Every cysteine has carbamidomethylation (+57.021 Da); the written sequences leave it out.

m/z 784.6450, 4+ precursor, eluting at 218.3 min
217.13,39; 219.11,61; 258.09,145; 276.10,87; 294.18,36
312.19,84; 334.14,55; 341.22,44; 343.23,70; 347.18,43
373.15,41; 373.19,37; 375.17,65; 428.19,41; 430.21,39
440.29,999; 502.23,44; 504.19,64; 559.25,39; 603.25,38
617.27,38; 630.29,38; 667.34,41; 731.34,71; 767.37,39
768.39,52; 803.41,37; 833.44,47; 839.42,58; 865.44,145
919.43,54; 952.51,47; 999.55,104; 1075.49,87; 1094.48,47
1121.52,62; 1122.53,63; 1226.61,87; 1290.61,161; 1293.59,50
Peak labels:
- int. AF, 219.11
- b3-H2O, 258.09
- b3, 276.10
- int. PPV, 294.18
- y3, 343.23
- a4, 347.18
- int. PFQ, 373.19
- b4, 375.17
- int. GPFQ, 430.21
- y4, 440.29
- int. PFQE, 502.23
- int. PVSGM(ox)D, 603.25
- y14 2+, 767.37
- y16-CH4SO 2+, 833.44
- y16 2+, 865.44
- y9, 999.55
- b11, 1075.49
- b13, 1293.59
Leading candidate: GSMVGPFQEAAFALPVSGM(ox)DKPVFTDPPVK - probable, 90%
Mods: oxidation on M19 | Elemental formula: C143H219N33O42S2 | Monoisotopic mass: 3134.5457 Da | Error: +1.7 ppm | Explained intensity: 63% | Cleavages seen: 9 of 29 | Protein match: Peptidyl-prolyl cis-trans isomerase NIMA-interacting 4 (PIN4, Q9Y237) | Protein positions: 88-117 | Precursor neutral mass: 3134.551 Da | Order taken from the database: G1-M3, G5-A11, F12-A13, P15-V16, S17-K21, P22-D26, P28-K30

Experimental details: Taxon: Homo sapiens. Sample conditions: material: cell line; strain: JHOS2. The protease here was trypsin. Fragmentation by HCD.